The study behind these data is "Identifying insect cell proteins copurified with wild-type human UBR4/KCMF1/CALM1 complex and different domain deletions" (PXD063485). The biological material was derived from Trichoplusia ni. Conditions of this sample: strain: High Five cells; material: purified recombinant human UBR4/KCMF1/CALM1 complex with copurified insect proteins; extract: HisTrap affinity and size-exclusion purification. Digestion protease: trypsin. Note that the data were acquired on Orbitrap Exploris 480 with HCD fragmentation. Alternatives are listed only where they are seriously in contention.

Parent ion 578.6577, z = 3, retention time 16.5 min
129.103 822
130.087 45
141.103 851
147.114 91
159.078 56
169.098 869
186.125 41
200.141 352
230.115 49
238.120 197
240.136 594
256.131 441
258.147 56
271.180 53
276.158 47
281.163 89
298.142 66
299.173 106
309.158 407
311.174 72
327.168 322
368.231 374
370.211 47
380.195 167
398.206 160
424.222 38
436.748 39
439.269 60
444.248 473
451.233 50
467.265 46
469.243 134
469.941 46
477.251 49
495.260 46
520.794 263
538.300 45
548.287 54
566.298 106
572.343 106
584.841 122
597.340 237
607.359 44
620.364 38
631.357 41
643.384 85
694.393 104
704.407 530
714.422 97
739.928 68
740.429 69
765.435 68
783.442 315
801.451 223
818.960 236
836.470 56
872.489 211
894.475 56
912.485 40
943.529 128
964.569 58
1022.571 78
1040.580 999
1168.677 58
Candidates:
* PASAPAAKPAASAAKPAEK 99%
Calculated mass: 1732.9472 Da
Protein's organism: Trichoplusia ni
Neutral mass: 1732.951 Da
Order not fixed by the main ion series: P16-A17
Identified fragments: 129.103 (y(1)-H2O); 130.087 (y(1)-NH3); 141.103 (a(2)); 147.114 (y(1)); 159.078 (int(AS)); 169.098 (b(2)); 200.141 (int(AK)); 230.115 (int(ASA)); 238.120 (b(3)-H2O); 240.136 (int(APA)); 256.131 (b(3)); 258.147 (y(2)-H2O); 271.180 (int(AAK)); 276.158 (y(2)); 298.142 (int(PAE)); 299.173 (a(4)); 309.158 (b(4)-H2O); 311.174 (int(APAA)); 327.168 (b(4)); 368.231 (int(PAAK)); 398.206 (int(PAASA)); 424.222 (b(5)); 436.748 (y(9)(2+)); 444.248 (y(4)); 467.265 (b(11)(2+)); 469.243 (int(PAASAA)); 477.251 (b(6)-H2O); 495.260 (b(6)); 520.794 (y(11)(2+)); 538.300 (a(7)); 548.287 (b(7)-H2O); 566.298 (b(7)); 572.343 (y(5)); 584.841 (y(12)(2+)); 620.364 (y(13)(2+)); 643.384 (y(6)); 694.393 (b(8)); 704.407 (y(15)(2+)); 714.422 (y(7)); 739.928 (y(16)(2+)); 740.429 (y(16)(2+)+i); 783.442 (y(17)(2+)); 801.451 (y(8)); 818.960 (y(18)(2+)); 872.489 (y(9)); 943.529 (y(10)); 1022.571 (y(11)-H2O); 1040.580 (y(11)); 1168.677 (y(12))